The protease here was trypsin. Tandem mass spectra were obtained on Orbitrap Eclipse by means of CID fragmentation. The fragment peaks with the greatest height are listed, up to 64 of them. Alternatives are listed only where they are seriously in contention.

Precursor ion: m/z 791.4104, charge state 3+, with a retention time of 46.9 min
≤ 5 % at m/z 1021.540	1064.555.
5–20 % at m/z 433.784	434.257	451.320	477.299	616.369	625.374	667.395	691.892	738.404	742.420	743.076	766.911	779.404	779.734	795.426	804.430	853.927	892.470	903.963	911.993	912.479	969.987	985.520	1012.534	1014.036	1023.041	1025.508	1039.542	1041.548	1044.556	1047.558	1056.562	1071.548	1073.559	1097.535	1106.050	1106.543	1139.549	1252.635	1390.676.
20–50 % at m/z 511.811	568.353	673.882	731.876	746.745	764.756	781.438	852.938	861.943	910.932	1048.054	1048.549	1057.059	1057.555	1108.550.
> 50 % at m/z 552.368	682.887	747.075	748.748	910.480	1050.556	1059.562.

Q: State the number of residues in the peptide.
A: Peptide length = 12 residues.

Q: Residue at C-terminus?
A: Residue: lysine (K).

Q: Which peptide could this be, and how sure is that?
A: (+304.21)-EK(+304.21)SS(+79.97)INDENDTK(+304.21) (probable, 95%)

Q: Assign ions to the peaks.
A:
mz,ion
433.784,b2²⁺
434.257,b1
451.320,y1
477.299,b3²⁺
511.811,b4-H3PO4²⁺
552.368,y2
568.353,b5-H3PO4²⁺
625.374,b6-H3PO4²⁺
667.395,y3
682.887,b7-H3PO4²⁺
731.876,b7²⁺
781.438,y4
804.430,b9-H3PO4²⁺
861.943,b10-H3PO4²⁺
892.470,y5-H2O
910.480,y5
910.932,b10²⁺
969.987,y11²⁺
1025.508,y6
1139.549,y7
1252.635,y8

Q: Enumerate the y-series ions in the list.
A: y1, y2, y3, y4, y5, y6, y7, y8 and y11.

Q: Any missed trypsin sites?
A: 1 missed: after K2.

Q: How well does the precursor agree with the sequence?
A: Theoretical m/z 791.4103; mass error +0.2 ppm.

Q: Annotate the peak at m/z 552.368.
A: m/z 552.368, ion y2, the last 2 residues (TK), charge 1+.